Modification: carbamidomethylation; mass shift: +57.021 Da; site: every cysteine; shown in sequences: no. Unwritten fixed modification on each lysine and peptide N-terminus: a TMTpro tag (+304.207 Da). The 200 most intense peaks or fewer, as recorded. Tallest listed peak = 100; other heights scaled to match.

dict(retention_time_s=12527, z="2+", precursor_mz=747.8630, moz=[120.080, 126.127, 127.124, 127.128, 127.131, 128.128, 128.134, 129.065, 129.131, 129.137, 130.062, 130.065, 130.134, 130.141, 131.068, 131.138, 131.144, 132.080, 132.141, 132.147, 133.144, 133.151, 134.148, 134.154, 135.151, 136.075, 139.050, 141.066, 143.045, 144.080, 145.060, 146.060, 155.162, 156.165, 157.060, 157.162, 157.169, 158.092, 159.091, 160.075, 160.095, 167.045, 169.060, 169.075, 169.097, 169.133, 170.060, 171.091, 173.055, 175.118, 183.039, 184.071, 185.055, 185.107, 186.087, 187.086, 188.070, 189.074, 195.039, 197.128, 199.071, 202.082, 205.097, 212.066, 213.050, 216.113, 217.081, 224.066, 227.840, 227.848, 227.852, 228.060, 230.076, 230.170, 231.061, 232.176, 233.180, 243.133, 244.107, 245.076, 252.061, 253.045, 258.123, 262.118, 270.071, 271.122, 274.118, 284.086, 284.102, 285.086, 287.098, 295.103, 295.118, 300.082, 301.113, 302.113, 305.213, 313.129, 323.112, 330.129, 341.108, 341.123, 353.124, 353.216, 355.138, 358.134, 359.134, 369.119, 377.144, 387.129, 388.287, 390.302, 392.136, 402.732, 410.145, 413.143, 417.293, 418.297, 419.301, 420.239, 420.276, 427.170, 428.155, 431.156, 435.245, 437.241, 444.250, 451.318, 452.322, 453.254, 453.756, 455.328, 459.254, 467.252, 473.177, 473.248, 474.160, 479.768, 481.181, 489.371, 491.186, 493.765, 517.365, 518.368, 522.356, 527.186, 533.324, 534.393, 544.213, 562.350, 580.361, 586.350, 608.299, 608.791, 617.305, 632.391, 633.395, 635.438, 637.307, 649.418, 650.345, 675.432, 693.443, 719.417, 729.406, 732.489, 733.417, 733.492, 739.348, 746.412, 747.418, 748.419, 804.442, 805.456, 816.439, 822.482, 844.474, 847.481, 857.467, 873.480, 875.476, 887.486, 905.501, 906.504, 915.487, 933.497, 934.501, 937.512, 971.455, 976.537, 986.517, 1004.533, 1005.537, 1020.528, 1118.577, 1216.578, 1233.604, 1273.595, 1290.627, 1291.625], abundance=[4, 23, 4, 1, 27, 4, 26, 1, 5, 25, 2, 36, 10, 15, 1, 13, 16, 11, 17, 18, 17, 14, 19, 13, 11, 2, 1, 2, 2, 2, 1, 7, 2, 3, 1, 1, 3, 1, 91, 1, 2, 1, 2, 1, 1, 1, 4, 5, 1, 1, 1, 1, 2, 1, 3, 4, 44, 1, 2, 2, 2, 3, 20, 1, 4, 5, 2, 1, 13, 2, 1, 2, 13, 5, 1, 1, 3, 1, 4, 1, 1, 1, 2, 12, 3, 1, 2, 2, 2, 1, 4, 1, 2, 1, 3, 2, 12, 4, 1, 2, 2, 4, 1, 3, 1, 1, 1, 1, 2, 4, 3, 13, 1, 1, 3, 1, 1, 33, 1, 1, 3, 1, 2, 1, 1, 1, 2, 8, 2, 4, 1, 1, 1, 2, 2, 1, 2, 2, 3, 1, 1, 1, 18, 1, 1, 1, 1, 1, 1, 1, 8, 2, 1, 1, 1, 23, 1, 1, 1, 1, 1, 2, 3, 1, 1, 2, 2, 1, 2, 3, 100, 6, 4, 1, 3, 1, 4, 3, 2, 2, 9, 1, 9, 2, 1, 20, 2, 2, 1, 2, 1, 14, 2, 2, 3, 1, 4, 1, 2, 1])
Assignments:
205.097	y1+ +W
262.118	y2+ +G
377.144	y3+ +D
491.186	y4+ +N
418.297	b1+ +I
517.365	b2+ +V
632.391	b3+ +D
933.497	b5+ +DW
1004.533	b6+ +A
1118.577	b7+ +N
1233.604	b8+ +D
1290.627	b9+ +G
187.086	y1-H2O+
244.107	y2-H2O+
359.134	y3-H2O+
473.177	y4-H2O+
474.160	y4-NH3+
544.213	y5-H2O+
729.406	b4-H2O+
915.487	b5-H2O+
986.517	b6-H2O+
1216.578	b8-NH3+
1273.595	b9-NH3+
390.302	a1+
489.371	a2+
905.501	a5+
976.537	a6+
739.348	p-NH3++
145.060	int DG-CO
158.092	int AN-CO
173.055	int DG
186.087	int AN
202.082	int ND-CO
230.076	int ND
231.061	int DD
258.123	int WA
274.118	int DW-CO
287.098	int NDG
301.113	int AND
302.113	int DW
330.129	int VDD
358.134	int ANDG
159.091	imm. W
305.213	whole tag
126.127	reporter ion
127.124	reporter ion
127.128	reporter ion
127.131	reporter ion
128.128	reporter ion
128.134	reporter ion
129.131	reporter ion
129.137	reporter ion
130.134	reporter ion
130.141	reporter ion
131.138	reporter ion
131.144	reporter ion
132.141	reporter ion
132.147	reporter ion
133.144	reporter ion
133.151	reporter ion
134.148	reporter ion
134.154	reporter ion
135.151	reporter ion
160.095	imm. W M+1
419.301	b1+ M+1
518.368	b2+ M+1
633.395	b3+ M+1
906.504	a5+ M+1
934.501	b5+ M+1
1005.537	b6+ M+1
1291.625	b9+ M+1
Candidate peptides:
1. IVDDWANDGW, 0.99
PTMs: only the fixed ones | Monoisotopic mass: 1493.7111 Da | Bonds covered: 8 of 9 | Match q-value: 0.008 | Source protein: Calnexin (CANX, P27824) | Position in protein: 446-455 | Protein's organism: Homo sapiens | Specificity: one end was not made by the enzyme | Order not fixed by the main ion series: D4-W5

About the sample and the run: The sample was prepared from Homo sapiens. Recorded for this sample: method: TMTpro 18-plex, Orbitrap HCD MS2. The digest was prepared with trypsin. Which fragmentation method? HCD.